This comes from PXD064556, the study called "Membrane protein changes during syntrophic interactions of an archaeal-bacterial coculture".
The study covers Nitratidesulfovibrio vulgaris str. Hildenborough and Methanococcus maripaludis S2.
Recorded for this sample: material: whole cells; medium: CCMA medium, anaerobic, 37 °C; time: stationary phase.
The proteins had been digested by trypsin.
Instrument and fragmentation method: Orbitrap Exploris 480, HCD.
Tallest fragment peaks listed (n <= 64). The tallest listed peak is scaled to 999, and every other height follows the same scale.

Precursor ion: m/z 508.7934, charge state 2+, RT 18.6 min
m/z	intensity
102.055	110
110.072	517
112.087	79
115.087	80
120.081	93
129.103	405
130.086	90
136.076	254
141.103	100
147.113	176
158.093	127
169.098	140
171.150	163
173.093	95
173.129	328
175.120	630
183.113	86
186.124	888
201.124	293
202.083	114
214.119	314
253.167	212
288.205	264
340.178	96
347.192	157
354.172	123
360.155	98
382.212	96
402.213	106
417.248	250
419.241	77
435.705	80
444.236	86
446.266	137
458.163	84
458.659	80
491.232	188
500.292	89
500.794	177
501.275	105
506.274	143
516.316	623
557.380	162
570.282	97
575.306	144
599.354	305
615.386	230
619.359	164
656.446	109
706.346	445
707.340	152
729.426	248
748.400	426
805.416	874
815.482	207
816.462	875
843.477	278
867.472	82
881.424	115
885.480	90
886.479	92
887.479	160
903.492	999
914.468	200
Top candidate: ISSNVVEIR
Est. probability: 0.99
Formula: C43H77N13O15
Precursor mass error: +5.9 ppm
Intensity explained: 36%
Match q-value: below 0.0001
Source protein: 3-phosphoshikimate 1-carboxyvinyltransferase (aroA, Q6LXY8)
Position in protein: 152-160
Labelled peaks:
- y8, 903.492
- y7, 816.462
- y1, 175.120
- y4, 516.316
- a2, 173.129
- b2, 201.124
- y2, 288.205
- y3, 417.248
- y6, 729.426
- y5, 615.386
- y1-NH3, 158.093
- imm(E), 102.055
- y8-H2O iso1, 886.479
- y8-H2O, 885.480
- b2-H2O, 183.113
- imm(R-NH3), 112.087
Further peaks fit a co-eluting peptide: NVVMEVAEK [z=2] - y1 147.113, b2 214.119, y3 347.192, y4 446.266, y5 575.306, y6 706.346, y7 805.416